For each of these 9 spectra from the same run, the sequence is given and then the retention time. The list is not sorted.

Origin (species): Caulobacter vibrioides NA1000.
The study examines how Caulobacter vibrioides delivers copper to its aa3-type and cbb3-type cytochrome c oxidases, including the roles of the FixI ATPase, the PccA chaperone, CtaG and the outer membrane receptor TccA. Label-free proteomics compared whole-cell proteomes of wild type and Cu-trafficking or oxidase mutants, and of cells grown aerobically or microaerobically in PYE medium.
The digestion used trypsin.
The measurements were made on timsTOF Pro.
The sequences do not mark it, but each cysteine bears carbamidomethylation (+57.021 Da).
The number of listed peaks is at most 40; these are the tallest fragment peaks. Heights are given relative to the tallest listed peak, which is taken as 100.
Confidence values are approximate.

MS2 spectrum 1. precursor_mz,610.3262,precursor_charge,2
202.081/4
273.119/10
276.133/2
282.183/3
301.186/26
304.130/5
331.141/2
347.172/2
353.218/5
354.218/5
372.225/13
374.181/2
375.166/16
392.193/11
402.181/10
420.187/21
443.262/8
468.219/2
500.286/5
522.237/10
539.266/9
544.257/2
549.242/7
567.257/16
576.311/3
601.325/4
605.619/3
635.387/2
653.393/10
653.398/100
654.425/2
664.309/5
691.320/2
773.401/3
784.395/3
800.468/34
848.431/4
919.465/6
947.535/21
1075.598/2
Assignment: SGGAFFPIAAPGK - almost certain
Annotation:
- y3, 301.186
- y4, 372.225
- y5, 443.262
- y7, 653.398
- y8, 800.468
- y9, 947.535
- y11, 1075.598
- b3, 202.081
- b4, 273.119
- b5, 420.187
- b6, 567.257
- b7, 664.309
- b9, 848.431
- b10, 919.465
- b5-H2O, 402.181
- b6-H2O, 549.242
- a5, 392.193
- precursor-H2O^2, 601.325
- internal-GAF, 276.133
- internal-PIA, 282.183
- internal-PIAA, 353.218
Elution time: 38.3 minutes

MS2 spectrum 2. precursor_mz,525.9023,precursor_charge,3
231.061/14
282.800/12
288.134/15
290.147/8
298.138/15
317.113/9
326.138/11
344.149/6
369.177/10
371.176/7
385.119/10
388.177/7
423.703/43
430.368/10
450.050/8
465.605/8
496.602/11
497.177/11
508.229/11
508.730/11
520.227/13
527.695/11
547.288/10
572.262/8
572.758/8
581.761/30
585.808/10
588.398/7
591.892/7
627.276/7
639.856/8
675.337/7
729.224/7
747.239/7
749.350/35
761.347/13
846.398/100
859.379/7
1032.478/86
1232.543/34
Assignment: DDLAEWPSDKEDR - almost certain
Annotation:
- y2, 290.147
- y4, 547.288
- y6, 749.350
- y7, 846.398
- y7^2, 423.703
- y8, 1032.478
- y10, 1232.543
- b2, 231.061
- b3, 344.149
- y8-NH3^2, 508.229
- y9-H2O^2, 572.262
- y9-NH3^2, 572.758
- b3-H2O, 326.138
- precursor-NH3^3, 520.227
- internal-WPS, 371.176
- y8-NH3^2 M+1, 508.730
Elution time: 27.9 minutes

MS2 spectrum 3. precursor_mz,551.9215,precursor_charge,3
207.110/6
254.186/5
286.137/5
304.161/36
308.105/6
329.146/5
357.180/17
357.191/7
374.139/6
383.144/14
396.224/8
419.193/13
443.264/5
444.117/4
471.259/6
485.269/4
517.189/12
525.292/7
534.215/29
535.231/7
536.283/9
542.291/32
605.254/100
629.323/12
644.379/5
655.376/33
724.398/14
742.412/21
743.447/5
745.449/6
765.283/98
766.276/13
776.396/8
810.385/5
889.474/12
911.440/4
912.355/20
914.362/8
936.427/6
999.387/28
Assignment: GKDGIAISFCADDER - almost certain
Annotation:
- y2, 304.161
- y3, 419.193
- y4, 534.215
- y5, 605.254
- y6, 765.283
- y6^2, 383.144
- y7, 912.355
- y8, 999.387
- b5, 471.259
- b6, 542.291
- b7, 655.376
- b8, 742.412
- b9, 889.474
- y4-NH3, 517.189
- y6-H2O^2, 374.139
- b8-H2O, 724.398
- a5, 443.264
- internal-DGI, 286.137
- internal-FC, 308.105
Elution time: 31.9 minutes

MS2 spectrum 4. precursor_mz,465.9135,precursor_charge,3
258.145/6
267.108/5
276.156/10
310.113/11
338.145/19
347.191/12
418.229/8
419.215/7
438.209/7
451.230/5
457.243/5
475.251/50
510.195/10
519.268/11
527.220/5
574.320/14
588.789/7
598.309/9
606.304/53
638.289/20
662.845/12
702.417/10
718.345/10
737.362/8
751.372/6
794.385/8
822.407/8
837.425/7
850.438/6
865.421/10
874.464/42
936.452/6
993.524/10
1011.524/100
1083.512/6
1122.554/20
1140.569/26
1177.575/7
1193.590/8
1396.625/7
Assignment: ALAEHGDKVGAAEK - almost certain
Annotation:
- y2, 276.156
- y3, 347.191
- y4, 418.229
- y5, 475.251
- y6, 574.320
- y7, 702.417
- y9, 874.464
- y10, 1011.524
- y11, 1140.569
- y12^2, 606.304
- y13^2, 662.845
- b8, 822.407
- y2-H2O, 258.145
- y5-H2O, 457.243
- y10-H2O, 993.524
- y11-H2O, 1122.554
- y12-H2O, 1193.590
- internal-EH, 267.108
- internal-HGD, 310.113
- internal-AEH, 338.145
- internal-HGDK, 438.209
- internal-LAEH, 451.230
Elution time: 13.2 minutes

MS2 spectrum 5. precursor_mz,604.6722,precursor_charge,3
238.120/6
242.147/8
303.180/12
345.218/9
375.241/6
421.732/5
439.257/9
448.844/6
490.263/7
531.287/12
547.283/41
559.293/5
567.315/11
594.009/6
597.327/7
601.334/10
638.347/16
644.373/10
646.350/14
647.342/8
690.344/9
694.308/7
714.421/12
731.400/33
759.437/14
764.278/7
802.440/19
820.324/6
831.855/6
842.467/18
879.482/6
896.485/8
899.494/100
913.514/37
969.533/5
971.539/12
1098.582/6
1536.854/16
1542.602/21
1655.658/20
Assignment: FKPDILQAPASLLDQR - almost certain
Annotation:
- y2, 303.180
- y4, 531.287
- y5, 644.373
- y6, 731.400
- y7, 802.440
- y8, 899.494
- y10, 1098.582
- y14, 1536.854
- b5, 601.334
- b6, 714.421
- b7, 842.467
- b8, 913.514
- y11-H2O^2, 597.327
- b8-NH3, 896.485
- internal-PDIL, 439.257
- internal-PDILQ, 567.315
- internal-PDILQA, 638.347
Elution time: 41.0 minutes

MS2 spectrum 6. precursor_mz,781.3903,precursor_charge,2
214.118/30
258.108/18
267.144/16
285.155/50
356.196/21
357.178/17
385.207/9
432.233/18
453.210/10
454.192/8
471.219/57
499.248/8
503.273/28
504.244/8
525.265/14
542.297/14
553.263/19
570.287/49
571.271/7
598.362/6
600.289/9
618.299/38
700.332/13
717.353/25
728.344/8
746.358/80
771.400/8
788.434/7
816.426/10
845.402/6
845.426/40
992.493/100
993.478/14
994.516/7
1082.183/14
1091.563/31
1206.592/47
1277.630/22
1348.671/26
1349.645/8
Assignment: NVAADVFVQDAWAR - almost certain
Annotation:
- y3, 432.233
- y4, 503.273
- y5, 618.299
- y6, 746.358
- y7, 845.426
- y8, 992.493
- y9, 1091.563
- y10, 1206.592
- y11, 1277.630
- y12, 1348.671
- b2, 214.118
- b3, 285.155
- b4, 356.196
- b5, 471.219
- b6, 570.287
- b7, 717.353
- b8, 816.426
- y5-H2O, 600.289
- y6-H2O, 728.344
- b3-H2O, 267.144
- b5-H2O, 453.210
- b5-NH3, 454.192
- b6-NH3, 553.263
- b7-NH3, 700.332
- a8, 788.434
- internal-AAD, 258.108
- internal-VAAD, 357.178
Elution time: 39.8 minutes

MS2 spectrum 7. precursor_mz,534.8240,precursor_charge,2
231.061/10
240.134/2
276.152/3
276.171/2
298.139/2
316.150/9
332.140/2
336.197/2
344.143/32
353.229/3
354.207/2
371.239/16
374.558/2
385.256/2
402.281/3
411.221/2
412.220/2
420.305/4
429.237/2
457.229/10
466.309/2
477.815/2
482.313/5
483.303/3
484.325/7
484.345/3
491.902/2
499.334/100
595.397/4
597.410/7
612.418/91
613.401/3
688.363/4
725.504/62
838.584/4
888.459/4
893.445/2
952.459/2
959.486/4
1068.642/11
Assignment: DDIIIPVRK - almost certain
Annotation:
- y3, 402.281
- y4, 499.334
- y5, 612.418
- y6, 725.504
- y7, 838.584
- b2, 231.061
- b3, 344.143
- b4, 457.229
- y3-NH3, 385.256
- y4-NH3, 482.313
- y5-NH3, 595.397
- a3, 316.150
- precursor, 1068.642
- internal-PVR, 353.229
- internal-IPVR, 466.309
Elution time: 29.9 minutes

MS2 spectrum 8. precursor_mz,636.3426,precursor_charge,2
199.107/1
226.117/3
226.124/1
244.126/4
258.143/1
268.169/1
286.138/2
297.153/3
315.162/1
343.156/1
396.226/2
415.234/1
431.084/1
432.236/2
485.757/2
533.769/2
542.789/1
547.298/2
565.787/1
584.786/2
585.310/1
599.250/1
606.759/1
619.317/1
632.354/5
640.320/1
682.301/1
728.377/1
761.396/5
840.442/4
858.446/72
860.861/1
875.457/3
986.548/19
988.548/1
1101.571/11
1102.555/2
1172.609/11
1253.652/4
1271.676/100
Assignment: VADKPETVWAR - almost certain
Annotation:
- y3, 432.236
- y5, 632.354
- y6, 761.396
- y7, 858.446
- y8, 986.548
- y9, 1101.571
- y10, 1172.609
- b3, 286.138
- b8, 840.442
- b4-H2O, 396.226
- a3, 258.143
- precursor, 1271.676
Elution time: 23.5 minutes

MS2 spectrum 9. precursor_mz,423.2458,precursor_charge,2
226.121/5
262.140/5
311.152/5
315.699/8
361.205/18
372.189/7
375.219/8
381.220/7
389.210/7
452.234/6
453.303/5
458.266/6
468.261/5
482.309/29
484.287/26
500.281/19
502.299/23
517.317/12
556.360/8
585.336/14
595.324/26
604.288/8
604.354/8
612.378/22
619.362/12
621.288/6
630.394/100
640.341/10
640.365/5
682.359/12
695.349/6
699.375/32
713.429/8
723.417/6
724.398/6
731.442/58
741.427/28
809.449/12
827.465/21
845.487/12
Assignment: NTLRVDK - almost certain
Annotation:
- y2, 262.140
- y3, 361.205
- y4, 517.317
- y5, 630.394
- y5^2, 315.699
- y6, 731.442
- b6, 699.375
- y4-NH3, 500.281
- y5-H2O, 612.378
- y6-H2O, 713.429
- b4-NH3, 468.261
- b6-NH3, 682.359
- precursor, 845.487
- internal-LRVD, 484.287
Elution time: 13.3 minutes